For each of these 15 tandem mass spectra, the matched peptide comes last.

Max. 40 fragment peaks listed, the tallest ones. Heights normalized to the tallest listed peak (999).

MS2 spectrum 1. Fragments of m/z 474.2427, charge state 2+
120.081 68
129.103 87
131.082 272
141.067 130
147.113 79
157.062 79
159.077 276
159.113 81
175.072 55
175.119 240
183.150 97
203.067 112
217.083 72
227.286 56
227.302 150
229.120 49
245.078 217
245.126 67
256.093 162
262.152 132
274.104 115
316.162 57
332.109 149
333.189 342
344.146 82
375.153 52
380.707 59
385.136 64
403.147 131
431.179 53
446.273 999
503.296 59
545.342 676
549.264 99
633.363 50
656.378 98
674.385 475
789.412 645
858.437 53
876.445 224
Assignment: ASDEVLASR (confidence 99%)
Mass error: -1.2 ppm | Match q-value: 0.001 | Measured neutral mass: 946.471 Da
Explained peaks:
m/z 175.119: y1
m/z 262.152: y2
m/z 333.189: y3
m/z 446.273: y4
m/z 545.342: y5
m/z 674.385: y6
m/z 789.412: y7
m/z 876.445: y8
m/z 159.077: b2
m/z 274.104: b3
m/z 403.147: b4
m/z 245.126: y2-NH3
m/z 316.162: y3-NH3
m/z 656.378: y6-H2O
m/z 858.437: y8-H2O
m/z 141.067: b2-H2O
m/z 256.093: b3-H2O
m/z 385.136: b4-H2O
m/z 131.082: a2
m/z 375.153: a4
m/z 175.072: int. SD-CO
m/z 203.067: int. SD
m/z 217.083: int. DE-CO
m/z 229.120: int. EV
m/z 245.078: int. DE
m/z 332.109: int. SDE
m/z 344.146: int. DEV
m/z 431.179: int. SDEV

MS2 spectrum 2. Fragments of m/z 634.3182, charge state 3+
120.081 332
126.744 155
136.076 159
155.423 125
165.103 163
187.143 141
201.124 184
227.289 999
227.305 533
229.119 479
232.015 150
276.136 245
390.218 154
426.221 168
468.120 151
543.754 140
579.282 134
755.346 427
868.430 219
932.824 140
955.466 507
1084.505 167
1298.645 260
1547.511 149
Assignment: IDVFQTLESLAEEHGGR (confidence 90%)
Mass error: +0.1 ppm | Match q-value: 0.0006 | Measured neutral mass: 1899.933 Da
Explained peaks:
m/z 426.221: y4
m/z 755.346: y7
m/z 868.430: y8
m/z 955.466: y9
m/z 1084.505: y10
m/z 1298.645: y12
m/z 229.119: b2
m/z 201.124: a2
m/z 276.136: int. FQ
m/z 120.081: Imm-F

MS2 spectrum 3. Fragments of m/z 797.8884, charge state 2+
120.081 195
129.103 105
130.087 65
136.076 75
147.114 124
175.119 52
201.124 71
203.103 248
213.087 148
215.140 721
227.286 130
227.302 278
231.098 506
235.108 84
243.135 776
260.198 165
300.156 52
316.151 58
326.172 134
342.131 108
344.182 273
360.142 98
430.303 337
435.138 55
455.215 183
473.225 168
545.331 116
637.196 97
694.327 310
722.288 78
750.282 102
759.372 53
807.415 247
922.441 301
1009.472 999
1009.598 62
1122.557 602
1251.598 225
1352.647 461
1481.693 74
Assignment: IETELSDIC[Methylthio]DGILK (confidence 99%)
Mass error: -0.5 ppm | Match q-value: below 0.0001 | Measured neutral mass: 1593.762 Da
Explained peaks:
m/z 147.114: y1
m/z 260.198: y2
m/z 430.303: y4
m/z 545.331: y5
m/z 694.327: y6
m/z 807.415: y7
m/z 922.441: y8
m/z 1009.472: y9
m/z 1122.557: y10
m/z 1251.598: y11
m/z 1352.647: y12
m/z 1481.693: y13
m/z 243.135: b2
m/z 344.182: b3
m/z 473.225: b4
m/z 129.103: y1-H2O
m/z 130.087: y1-NH3
m/z 326.172: b3-H2O
m/z 455.215: b4-H2O
m/z 215.140: a2
m/z 201.124: int. LS
m/z 203.103: int. ET-CO
m/z 213.087: int. ET-H2O
m/z 231.098: int. ET
m/z 316.151: int. LSD
m/z 342.131: int. ETE-H2O
m/z 360.142: int. ETE
m/z 435.138: int. IC[Methylthio]DG

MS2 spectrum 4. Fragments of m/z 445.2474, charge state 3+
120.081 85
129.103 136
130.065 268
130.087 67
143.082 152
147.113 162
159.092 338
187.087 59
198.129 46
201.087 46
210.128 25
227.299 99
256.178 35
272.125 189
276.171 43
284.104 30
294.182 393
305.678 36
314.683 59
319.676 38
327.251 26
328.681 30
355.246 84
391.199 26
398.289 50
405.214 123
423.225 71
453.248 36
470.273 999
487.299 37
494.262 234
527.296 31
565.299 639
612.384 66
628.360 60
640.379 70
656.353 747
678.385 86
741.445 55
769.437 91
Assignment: RVVDWLAAEFK (confidence 99%)
Mass error: +1.0 ppm | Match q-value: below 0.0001 | Measured neutral mass: 1332.720 Da
Explained peaks:
m/z 147.113: y1
m/z 294.182: y2
m/z 423.225: y3
m/z 494.262: y4
m/z 565.299: y5
m/z 678.385: y6
m/z 256.178: b2
m/z 355.246: b3
m/z 470.273: b4
m/z 656.353: b5
m/z 328.681: b5++
m/z 769.437: b6
m/z 129.103: y1-H2O
m/z 130.087: y1-NH3
m/z 276.171: y2-H2O
m/z 405.214: y3-H2O
m/z 120.081: b2-NH3++
m/z 453.248: b4-NH3
m/z 319.676: b5-H2O++
m/z 327.251: a3
m/z 628.360: a5
m/z 741.445: a6
m/z 143.082: int. AA
m/z 201.087: int. AE
m/z 272.125: int. AAE
m/z 159.092: Imm-W

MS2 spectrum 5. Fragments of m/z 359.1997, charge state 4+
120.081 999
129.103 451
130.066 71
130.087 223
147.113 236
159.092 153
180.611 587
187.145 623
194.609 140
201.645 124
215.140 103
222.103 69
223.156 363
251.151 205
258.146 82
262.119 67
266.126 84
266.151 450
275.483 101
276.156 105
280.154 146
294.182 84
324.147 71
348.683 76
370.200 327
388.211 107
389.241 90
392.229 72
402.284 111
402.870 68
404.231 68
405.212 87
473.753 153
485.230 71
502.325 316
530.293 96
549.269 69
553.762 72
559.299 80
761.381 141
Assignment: LFNLGKEDDVRK (confidence 90%)
Mass error: +1.6 ppm | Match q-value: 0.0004 | Source protein: Small ribosomal subunit protein eS6y (RPS6B, P51430) | Measured neutral mass: 1432.770 Da
Explained peaks:
m/z 147.113: y1
m/z 402.284: y3
m/z 201.645: y3++
m/z 761.381: y6
m/z 473.753: y8++
m/z 530.293: y9++
m/z 129.103: y1-H2O
m/z 130.087: y1-NH3
m/z 120.081: Imm-F

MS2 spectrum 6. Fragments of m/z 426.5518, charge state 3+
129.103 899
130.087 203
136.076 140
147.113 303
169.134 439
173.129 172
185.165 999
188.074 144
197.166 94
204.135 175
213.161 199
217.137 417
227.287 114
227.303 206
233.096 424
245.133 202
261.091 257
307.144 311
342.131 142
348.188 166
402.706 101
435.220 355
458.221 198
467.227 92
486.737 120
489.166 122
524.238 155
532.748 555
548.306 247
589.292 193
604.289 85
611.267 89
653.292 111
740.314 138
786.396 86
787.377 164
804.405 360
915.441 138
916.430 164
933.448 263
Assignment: KIPDEM[Oxidation]LSGGSK (confidence 90%)
Mass error: +0.2 ppm | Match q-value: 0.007 | Measured neutral mass: 1276.634 Da
Explained peaks:
m/z 147.113: y1
m/z 348.188: y4
m/z 435.220: y5
m/z 548.306: y6
m/z 129.103: y1-H2O
m/z 130.087: y1-NH3

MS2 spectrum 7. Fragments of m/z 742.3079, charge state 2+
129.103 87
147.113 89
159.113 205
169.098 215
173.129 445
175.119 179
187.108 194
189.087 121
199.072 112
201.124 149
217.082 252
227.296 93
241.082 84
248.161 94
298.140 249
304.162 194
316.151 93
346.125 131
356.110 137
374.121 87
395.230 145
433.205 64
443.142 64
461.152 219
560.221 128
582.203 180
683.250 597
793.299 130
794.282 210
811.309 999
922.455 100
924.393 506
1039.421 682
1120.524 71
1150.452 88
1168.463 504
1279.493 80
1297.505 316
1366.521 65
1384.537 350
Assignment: VSEEDIQTC[Methylthio]EER (confidence 99%)
Mass error: +3.1 ppm | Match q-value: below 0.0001 | Measured neutral mass: 1482.601 Da
Explained peaks:
m/z 175.119: y1
m/z 304.162: y2
m/z 433.205: y3
m/z 582.203: y4
m/z 683.250: y5
m/z 811.309: y6
m/z 924.393: y7
m/z 1039.421: y8
m/z 1168.463: y9
m/z 1297.505: y10
m/z 1384.537: y11
m/z 187.108: b2
m/z 316.151: b3
m/z 560.221: b5
m/z 793.299: y6-H2O
m/z 794.282: y6-NH3
m/z 1150.452: y9-H2O
m/z 1279.493: y10-H2O
m/z 1366.521: y11-H2O
m/z 169.098: b2-H2O
m/z 298.140: b3-H2O
m/z 159.113: a2
m/z 189.087: int. SE-CO
m/z 199.072: int. SE-H2O
m/z 217.082: int. SE
m/z 346.125: int. SEE
m/z 356.110: int. EED-H2O
m/z 374.121: int. EED
m/z 461.152: int. SEED

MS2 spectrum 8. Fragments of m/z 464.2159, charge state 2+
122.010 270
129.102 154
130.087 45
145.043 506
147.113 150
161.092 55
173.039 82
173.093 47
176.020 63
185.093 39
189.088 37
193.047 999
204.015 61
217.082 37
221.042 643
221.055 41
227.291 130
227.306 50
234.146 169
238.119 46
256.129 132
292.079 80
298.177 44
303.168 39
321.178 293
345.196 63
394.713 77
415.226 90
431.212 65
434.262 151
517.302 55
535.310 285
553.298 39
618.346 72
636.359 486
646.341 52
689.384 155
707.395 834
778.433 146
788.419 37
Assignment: C[Methylthio]AATTLSSK (confidence 99%)
Mass error: -3.1 ppm | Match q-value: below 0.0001 | Source protein: T-complex protein 1 subunit eta (CCT7, Q9SF16) | Measured neutral mass: 926.417 Da
Explained peaks:
m/z 147.113: y1
m/z 234.146: y2
m/z 321.178: y3
m/z 434.262: y4
m/z 535.310: y5
m/z 636.359: y6
m/z 707.395: y7
m/z 778.433: y8
m/z 221.042: b2
m/z 292.079: b3
m/z 129.102: y1-H2O
m/z 130.087: y1-NH3
m/z 303.168: y3-H2O
m/z 517.302: y5-H2O
m/z 618.346: y6-H2O
m/z 689.384: y7-H2O
m/z 345.196: y7-H2O++
m/z 122.010: a1
m/z 193.047: a2
m/z 173.093: int. AT

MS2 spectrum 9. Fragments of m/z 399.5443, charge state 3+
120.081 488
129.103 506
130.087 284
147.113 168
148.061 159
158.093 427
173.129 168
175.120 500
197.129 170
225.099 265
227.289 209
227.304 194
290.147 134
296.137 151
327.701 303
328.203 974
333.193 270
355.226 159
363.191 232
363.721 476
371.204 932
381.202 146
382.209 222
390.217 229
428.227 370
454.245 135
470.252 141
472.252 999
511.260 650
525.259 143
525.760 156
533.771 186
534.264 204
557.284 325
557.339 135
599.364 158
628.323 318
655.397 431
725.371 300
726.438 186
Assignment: RVDTPASHWK (confidence 99%)
Mass error: +1.1 ppm | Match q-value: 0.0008 | Source protein: Probable pectate lyase 1 (At1g04680, Q940Q1) | Measured neutral mass: 1195.611 Da
Explained peaks:
m/z 147.113: y1
m/z 333.193: y2
m/z 470.252: y3
m/z 557.284: y4
m/z 628.323: y5
m/z 725.371: y6
m/z 363.191: y6++
m/z 371.204: b3
m/z 472.252: b4
m/z 525.760: b9++
m/z 129.103: y1-H2O
m/z 130.087: y1-NH3
m/z 120.081: b2-NH3++
m/z 454.245: b4-H2O
m/z 296.137: int. ASH

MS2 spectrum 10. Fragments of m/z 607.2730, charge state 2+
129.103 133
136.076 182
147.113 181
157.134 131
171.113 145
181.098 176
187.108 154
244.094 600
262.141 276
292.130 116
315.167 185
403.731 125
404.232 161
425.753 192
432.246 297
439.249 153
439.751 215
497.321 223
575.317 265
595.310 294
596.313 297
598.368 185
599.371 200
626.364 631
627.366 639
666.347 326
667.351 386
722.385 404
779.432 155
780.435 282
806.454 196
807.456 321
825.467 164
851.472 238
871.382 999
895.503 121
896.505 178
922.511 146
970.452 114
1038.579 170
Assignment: AGDVC[Methylthio]FAEVTR (confidence 90%)
Mass error: +3.9 ppm | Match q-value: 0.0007 | Measured neutral mass: 1212.531 Da
Explained peaks:
m/z 575.317: y5
m/z 722.385: y6
m/z 871.382: y7
m/z 970.452: y8
m/z 244.094: b3

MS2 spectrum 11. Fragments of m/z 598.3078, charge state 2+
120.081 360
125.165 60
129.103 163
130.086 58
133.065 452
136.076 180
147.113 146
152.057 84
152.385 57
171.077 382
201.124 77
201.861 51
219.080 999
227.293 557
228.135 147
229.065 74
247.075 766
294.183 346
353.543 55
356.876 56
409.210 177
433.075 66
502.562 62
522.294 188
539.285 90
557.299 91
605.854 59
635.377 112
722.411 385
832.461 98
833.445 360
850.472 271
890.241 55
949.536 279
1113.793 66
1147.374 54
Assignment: DMVQSLLDFK (confidence 99%)
Mass error: +4.7 ppm | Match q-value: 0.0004 | Measured neutral mass: 1194.601 Da
Explained peaks:
m/z 147.113: y1
m/z 294.183: y2
m/z 409.210: y3
m/z 522.294: y4
m/z 635.377: y5
m/z 722.411: y6
m/z 850.472: y7
m/z 949.536: y8
m/z 247.075: b2
m/z 129.103: y1-H2O
m/z 130.086: y1-NH3
m/z 832.461: y7-H2O
m/z 833.445: y7-NH3
m/z 229.065: b2-H2O
m/z 219.080: a2
m/z 201.124: int. SL
m/z 228.135: int. VQ
m/z 120.081: Imm-F

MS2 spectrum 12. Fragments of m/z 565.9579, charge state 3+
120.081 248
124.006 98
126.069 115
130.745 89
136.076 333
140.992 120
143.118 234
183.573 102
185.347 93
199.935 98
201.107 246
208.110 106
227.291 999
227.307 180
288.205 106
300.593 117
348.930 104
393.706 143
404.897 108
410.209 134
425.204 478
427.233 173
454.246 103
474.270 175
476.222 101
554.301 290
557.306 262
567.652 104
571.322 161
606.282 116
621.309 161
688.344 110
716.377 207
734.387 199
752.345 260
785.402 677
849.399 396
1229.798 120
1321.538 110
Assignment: QPVFVYIPMM[Oxidation]GELR (confidence 95%)
Mass error: -0.3 ppm | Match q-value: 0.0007 | Measured neutral mass: 1694.852 Da
Explained peaks:
m/z 288.205: y2
m/z 474.270: y4
m/z 621.309: y5
m/z 752.345: y6
m/z 849.399: y7
m/z 425.204: y7++
m/z 571.322: b5
m/z 734.387: b6
m/z 557.306: y5-CH4SO
m/z 688.344: y6-CH4SO
m/z 785.402: y7-CH4SO
m/z 208.110: b2-H2O
m/z 454.246: b4-H2O
m/z 554.301: b5-NH3
m/z 716.377: b6-H2O
m/z 410.209: int. FVY
m/z 120.081: Imm-F
m/z 136.076: Imm-Y

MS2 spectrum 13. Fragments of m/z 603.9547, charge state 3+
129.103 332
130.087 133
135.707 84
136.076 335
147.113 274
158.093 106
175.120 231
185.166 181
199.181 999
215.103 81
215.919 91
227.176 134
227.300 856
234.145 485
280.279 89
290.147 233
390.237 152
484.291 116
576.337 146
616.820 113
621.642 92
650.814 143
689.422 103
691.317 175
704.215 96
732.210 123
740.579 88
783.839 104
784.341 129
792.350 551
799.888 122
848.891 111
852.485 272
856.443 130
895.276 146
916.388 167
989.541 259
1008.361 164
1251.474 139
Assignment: LISDC[Methylthio]NEHYLSVGVSK (confidence 99%)
Mass error: -0.8 ppm | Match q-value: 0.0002 | Measured neutral mass: 1808.842 Da
Explained peaks:
m/z 147.113: y1
m/z 234.145: y2
m/z 390.237: y4
m/z 576.337: y6
m/z 689.422: y7
m/z 852.485: y8
m/z 989.541: y9
m/z 616.820: y11++
m/z 691.317: y12++
m/z 792.350: y14++
m/z 848.891: y15++
m/z 227.176: b2
m/z 129.103: y1-H2O
m/z 130.087: y1-NH3
m/z 783.839: y14-NH3++
m/z 199.181: a2
m/z 136.076: Imm-Y
m/z 784.341: y14-NH3++ isotope

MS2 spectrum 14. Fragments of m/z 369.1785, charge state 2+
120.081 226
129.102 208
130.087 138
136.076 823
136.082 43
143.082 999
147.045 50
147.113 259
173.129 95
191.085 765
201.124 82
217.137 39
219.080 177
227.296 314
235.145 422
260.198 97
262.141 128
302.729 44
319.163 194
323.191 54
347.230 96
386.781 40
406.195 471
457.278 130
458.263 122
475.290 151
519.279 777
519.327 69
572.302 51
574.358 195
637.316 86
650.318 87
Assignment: SMLSGDK (confidence 99%)
Mass error: -0.1 ppm | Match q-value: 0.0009 | Measured neutral mass: 736.342 Da
Explained peaks:
m/z 147.113: y1
m/z 262.141: y2
m/z 319.163: y3
m/z 406.195: y4
m/z 519.279: y5
m/z 650.318: y6
m/z 219.080: b2
m/z 129.102: y1-H2O
m/z 130.087: y1-NH3
m/z 191.085: a2
m/z 173.129: int. LS-CO
m/z 201.124: int. LS

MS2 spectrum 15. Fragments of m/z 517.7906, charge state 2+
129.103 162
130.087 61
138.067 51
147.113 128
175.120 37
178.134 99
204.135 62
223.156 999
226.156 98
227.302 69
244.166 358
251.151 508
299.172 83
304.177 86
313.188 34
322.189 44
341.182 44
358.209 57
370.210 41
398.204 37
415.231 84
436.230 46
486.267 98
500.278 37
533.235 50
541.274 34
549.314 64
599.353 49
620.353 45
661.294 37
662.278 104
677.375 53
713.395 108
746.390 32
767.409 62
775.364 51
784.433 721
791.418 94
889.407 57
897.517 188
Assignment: HIANLAGNPK (confidence 99%)
Mass error: -0.2 ppm | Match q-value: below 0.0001 | Measured neutral mass: 1033.567 Da
Explained peaks:
m/z 147.113: y1
m/z 244.166: y2
m/z 358.209: y3
m/z 415.231: y4
m/z 486.267: y5
m/z 599.353: y6
m/z 713.395: y7
m/z 784.433: y8
m/z 897.517: y9
m/z 251.151: b2
m/z 322.189: b3
m/z 436.230: b4
m/z 549.314: b5
m/z 620.353: b6
m/z 677.375: b7
m/z 791.418: b8
m/z 129.103: y1-H2O
m/z 130.087: y1-NH3
m/z 226.156: y2-H2O
m/z 341.182: y3-NH3
m/z 398.204: y4-NH3
m/z 767.409: y8-NH3
m/z 304.177: b3-H2O
m/z 223.156: a2
m/z 299.172: int. IAN
m/z 370.210: int. ANLA

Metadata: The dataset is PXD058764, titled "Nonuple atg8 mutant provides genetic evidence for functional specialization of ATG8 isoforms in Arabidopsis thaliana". The sample is from Arabidopsis thaliana. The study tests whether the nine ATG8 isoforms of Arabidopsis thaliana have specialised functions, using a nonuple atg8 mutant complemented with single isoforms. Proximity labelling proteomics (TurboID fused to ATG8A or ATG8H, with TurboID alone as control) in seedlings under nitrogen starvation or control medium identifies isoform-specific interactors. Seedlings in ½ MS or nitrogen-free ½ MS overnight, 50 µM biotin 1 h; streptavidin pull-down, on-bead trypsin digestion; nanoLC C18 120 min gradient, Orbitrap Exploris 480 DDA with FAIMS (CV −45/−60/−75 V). The sample: strain: Col-0; material: seedlings, 7-day-old; extract: streptavidin pull-down of biotinylated proteins, on-bead trypsin digest. The proteins underwent trypsin digestion. How were the spectra acquired? On Orbitrap Exploris 480, using HCD.